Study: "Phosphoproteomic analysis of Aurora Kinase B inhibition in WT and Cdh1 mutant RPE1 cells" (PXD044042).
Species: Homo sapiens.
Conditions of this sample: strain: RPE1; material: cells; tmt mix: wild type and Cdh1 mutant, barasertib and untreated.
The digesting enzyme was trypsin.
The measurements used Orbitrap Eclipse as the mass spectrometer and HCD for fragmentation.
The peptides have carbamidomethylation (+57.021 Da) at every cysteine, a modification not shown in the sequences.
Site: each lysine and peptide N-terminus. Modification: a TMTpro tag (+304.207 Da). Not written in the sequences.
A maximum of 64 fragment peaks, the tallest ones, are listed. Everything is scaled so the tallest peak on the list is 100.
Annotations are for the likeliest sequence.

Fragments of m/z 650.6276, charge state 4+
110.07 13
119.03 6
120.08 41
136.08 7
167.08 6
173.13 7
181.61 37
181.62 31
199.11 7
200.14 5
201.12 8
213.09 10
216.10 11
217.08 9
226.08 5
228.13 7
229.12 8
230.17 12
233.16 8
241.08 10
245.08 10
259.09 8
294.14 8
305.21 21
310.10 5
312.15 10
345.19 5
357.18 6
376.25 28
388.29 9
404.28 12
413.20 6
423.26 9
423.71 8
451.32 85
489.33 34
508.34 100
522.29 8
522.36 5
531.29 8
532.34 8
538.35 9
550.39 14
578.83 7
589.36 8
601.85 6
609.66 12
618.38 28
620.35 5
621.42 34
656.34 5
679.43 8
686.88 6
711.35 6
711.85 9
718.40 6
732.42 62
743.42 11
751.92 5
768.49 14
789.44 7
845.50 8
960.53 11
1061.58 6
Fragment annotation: 451.32 is y1 | 508.34 is y2 | 621.42 is y3 | 768.49 is y4 | 376.25 is b1 | 489.33 is b2 | 618.38 is b3 | 732.42 is b4 | 845.50 is b5 | 960.53 is b6 | 1061.58 is b7 | 173.13 is internal-SL-CO | 200.14 is internal-NI-CO | 201.12 is internal-SL | 216.10 is internal-TN | 217.08 is internal-DT | 228.13 is internal-NI | 229.12 is internal-ID | 357.18 is internal-IEN | 120.08 is imm(F) | 305.21 is whole tag
Proposed peptide: AIENIDTLTNLESLFLGK
Confidence: high
Modifications: only the fixed ones | Monoisotopic mass: 2598.4766 Da | Precursor mass error: +1.8 ppm | Intensity explained: 57% | Bond coverage: 11 of 17 | Neutral mass: 2598.481 Da | Order not shown by the fragments: L8-L14